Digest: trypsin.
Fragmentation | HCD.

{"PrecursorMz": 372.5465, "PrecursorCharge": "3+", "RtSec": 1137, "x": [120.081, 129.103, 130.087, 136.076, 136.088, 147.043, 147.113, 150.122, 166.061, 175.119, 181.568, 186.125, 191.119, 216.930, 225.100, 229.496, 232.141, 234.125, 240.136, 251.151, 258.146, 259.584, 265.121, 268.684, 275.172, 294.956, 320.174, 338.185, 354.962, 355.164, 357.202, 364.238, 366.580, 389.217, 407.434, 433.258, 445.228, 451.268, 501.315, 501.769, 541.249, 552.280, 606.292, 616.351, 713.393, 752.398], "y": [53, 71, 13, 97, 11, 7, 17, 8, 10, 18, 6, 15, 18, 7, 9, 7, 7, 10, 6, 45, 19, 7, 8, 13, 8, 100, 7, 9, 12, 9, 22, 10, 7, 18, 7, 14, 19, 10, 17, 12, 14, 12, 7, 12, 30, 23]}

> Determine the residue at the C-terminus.
Lysine, symbol K.

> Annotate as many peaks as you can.
147.113 → y1
275.172 → y2
389.217 → y3
552.280 → y4
752.398 → y6
445.228 → y7²⁺
501.769 → y8²⁺
364.238 → b3
451.268 → b4
129.103 → y1-H2O
130.087 → y1-NH3
258.146 → y2-NH3
433.258 → b4-H2O
320.174 → internal LHS-H2O
338.185 → internal LHS
136.076 → imm Y

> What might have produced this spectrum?
LLHSIYNQK - very high

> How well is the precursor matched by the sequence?
By calculation the m/z is 372.5451, which means an error of +3.7 ppm.

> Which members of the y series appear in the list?
y1, y2, y3, y4, y6, y7 and y8.

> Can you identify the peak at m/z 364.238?
m/z 364.238 = b3; the first 3 residues (LLH), charge 1+.